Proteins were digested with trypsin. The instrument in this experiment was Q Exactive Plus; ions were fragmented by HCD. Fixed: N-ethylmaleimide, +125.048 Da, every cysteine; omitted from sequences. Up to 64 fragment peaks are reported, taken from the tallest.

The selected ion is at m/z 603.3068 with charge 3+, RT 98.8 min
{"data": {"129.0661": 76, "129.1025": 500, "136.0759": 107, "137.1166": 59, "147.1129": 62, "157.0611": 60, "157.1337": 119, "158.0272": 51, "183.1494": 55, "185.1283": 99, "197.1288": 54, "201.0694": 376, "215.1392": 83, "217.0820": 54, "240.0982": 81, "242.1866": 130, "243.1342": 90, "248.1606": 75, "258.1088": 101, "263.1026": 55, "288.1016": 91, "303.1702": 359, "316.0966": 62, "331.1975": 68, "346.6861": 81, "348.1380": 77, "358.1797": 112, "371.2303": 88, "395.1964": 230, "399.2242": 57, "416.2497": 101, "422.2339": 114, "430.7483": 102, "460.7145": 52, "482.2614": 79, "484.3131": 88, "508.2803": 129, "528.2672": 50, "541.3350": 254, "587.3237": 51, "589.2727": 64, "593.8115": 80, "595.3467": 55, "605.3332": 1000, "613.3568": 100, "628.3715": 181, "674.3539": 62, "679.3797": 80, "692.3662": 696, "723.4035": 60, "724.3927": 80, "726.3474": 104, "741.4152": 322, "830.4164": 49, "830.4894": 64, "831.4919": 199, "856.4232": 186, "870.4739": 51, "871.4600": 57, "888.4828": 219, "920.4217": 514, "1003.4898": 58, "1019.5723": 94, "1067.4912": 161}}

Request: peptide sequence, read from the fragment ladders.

For precursor m/z 603.3068 and charge 3+: neutral mass 1806.899 Da.

y ions read from the C-terminal end; the starting point is water plus a proton (19.018):
y1 147.1129: +128.0951 = K
y2 248.1606: +101.0477 = T
y3 395.1964: +147.0358 = M(+15.99)
y4 508.2803: +113.0839 = L/I
y5 605.3332: +97.0529 = P
y6 692.3662: +87.0330 = S
y7 920.4217: +228.0555 = C(+125.05)
y8 1067.4912: +147.0695 = F
End of the y ladder to MH+: 740.41 = a gap, not read here

b ladder, starting at 1.007 for a proton, read from the N-terminus:
b2 242.1866: +241.1793 = perhaps K + L/I (order unknown)
b3 371.2303: +129.0437 = E
b4 484.3131: +113.0828 = L/I
b5 613.3568: +129.0437 = E
b6 741.4152: +128.0584 = Q
b7 888.4828: +147.0676 = F

What the steps support is [241.1793 Da]ELEQFCSPLM(ox)TK; they leave the rest open. L = Leu or Ile.

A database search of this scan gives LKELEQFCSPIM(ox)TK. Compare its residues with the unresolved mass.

241.1793 Da is LK, whose residues add up to 241.179.
Peptide mass: 1806.890 Da (calculated).

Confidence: near certain
Labelled peaks: 605.3332 y5+ | 692.3662 y6+ | 920.4217 y7+ | 129.1025 y1-H2O+ | 303.1702 y5++ | 741.4152 b6+ | 541.3350 y5-CH4SO+ | 395.1964 y3+ | 888.4828 b7+ | 856.4232 y7-CH4SO+ | 628.3715 y6-CH4SO+ | 1067.4912 y8+ | 242.1866 b2+ | 508.2803 y4+ | 358.1797 int. PIM(ox) | 258.1088 int. EQ | 613.3568 b5+ | 288.1016 int. CS-CO | 243.1342 int. EL | 371.2303 b3+ | 484.3131 b4+ | 215.1392 int. EL-CO | 240.0982 int. EQ-H2O | 346.6861 y6++ | 724.3927 b6-NH3+ | 248.1606 y2+ | 331.1975 y3-CH4SO+ | 589.2727 y9-H2O++ | 147.1129 y1+ | 674.3539 y6-H2O+ | 316.0966 int. CS | 723.4035 b6-H2O+ | 1003.4898 y8-CH4SO+ | 871.4600 b7-NH3+ | 595.3467 b5-H2O+ | 460.7145 y7++ | 870.4739 b7-H2O+ | 587.3237 y5-H2O+